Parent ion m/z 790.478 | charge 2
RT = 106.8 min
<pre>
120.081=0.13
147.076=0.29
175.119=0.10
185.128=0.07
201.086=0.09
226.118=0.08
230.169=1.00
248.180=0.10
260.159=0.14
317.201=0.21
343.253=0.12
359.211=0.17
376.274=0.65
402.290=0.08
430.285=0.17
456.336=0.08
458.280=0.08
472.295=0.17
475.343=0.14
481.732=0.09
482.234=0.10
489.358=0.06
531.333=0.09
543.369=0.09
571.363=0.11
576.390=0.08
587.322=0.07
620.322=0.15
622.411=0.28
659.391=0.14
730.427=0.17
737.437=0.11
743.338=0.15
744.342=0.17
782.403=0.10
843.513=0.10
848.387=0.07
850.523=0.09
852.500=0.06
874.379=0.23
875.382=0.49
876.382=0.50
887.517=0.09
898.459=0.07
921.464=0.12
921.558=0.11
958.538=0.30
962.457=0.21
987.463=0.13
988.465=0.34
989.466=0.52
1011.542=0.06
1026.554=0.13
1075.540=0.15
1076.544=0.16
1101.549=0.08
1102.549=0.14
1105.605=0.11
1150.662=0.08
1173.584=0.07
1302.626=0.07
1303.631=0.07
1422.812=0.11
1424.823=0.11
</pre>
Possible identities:
  [TMT6plex]-SITQALDFVK[TMT6plex] (0.99)
Modified residues: a TMT 6/10/11-plex tag on the N-terminus and a TMT 6/10/11-plex tag on K10
Elemental formula: C67[13C]8H124N14[15N]2O20
Calculated mass: 1578.9387 Da
Matched intensity: 37%
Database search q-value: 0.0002
From protein: Inositol hexakisphosphate and diphosphoinositol-pentakisphosphate kinase (l(1)G0196, Q9VR59)
Neutral mass: 1578.941 Da
Matched peaks:
<pre>
120.081=0.13 <imm(F)>
147.076=0.29 <unassigned>
175.119=0.10 <unassigned>
185.128=0.07 <unassigned>
201.086=0.09 <unassigned>
226.118=0.08 <unassigned>
230.169=1.00 <intact tag>
248.180=0.10 <unassigned>
260.159=0.14 <unassigned>
317.201=0.21 <b1>
343.253=0.12 <unassigned>
359.211=0.17 <unassigned>
376.274=0.65 <y1>
402.290=0.08 <a2>
430.285=0.17 <b2>
456.336=0.08 <unassigned>
458.280=0.08 <unassigned>
472.295=0.17 <unassigned>
475.343=0.14 <y2>
481.732=0.09 <unassigned>
482.234=0.10 <unassigned>
489.358=0.06 <unassigned>
531.333=0.09 <b3>
543.369=0.09 <unassigned>
571.363=0.11 <unassigned>
576.390=0.08 <unassigned>
587.322=0.07 <unassigned>
620.322=0.15 <unassigned>
622.411=0.28 <y3>
659.391=0.14 <b4>
730.427=0.17 <b5>
737.437=0.11 <y4>
743.338=0.15 <unassigned>
744.342=0.17 <unassigned>
782.403=0.10 <unassigned>
843.513=0.10 <b6>
848.387=0.07 <unassigned>
850.523=0.09 <y5>
852.500=0.06 <unassigned>
874.379=0.23 <unassigned>
875.382=0.49 <unassigned>
876.382=0.50 <unassigned>
887.517=0.09 <unassigned>
898.459=0.07 <unassigned>
921.464=0.12 <unassigned>
921.558=0.11 <y6>
958.538=0.30 <b7>
962.457=0.21 <unassigned>
987.463=0.13 <unassigned>
988.465=0.34 <unassigned>
989.466=0.52 <unassigned>
1011.542=0.06 <unassigned>
1026.554=0.13 <unassigned>
1075.540=0.15 <unassigned>
1076.544=0.16 <unassigned>
1101.549=0.08 <unassigned>
1102.549=0.14 <unassigned>
1105.605=0.11 <b8>
1150.662=0.08 <y8>
1173.584=0.07 <unassigned>
1302.626=0.07 <unassigned>
1303.631=0.07 <unassigned>
1422.812=0.11 <unassigned>
1424.823=0.11 <unassigned>
</pre>

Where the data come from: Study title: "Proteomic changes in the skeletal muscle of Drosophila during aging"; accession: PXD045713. The sample material stems from Drosophila melanogaster. Sample conditions: run type: fraction series; strain: w1118; material: thorax (skeletal muscle), male; mixed conditions: age 1 week and 8 weeks; fraction: 5. The digesting enzyme was trypsin. Instrument = Orbitrap Fusion; fragmentation = HCD.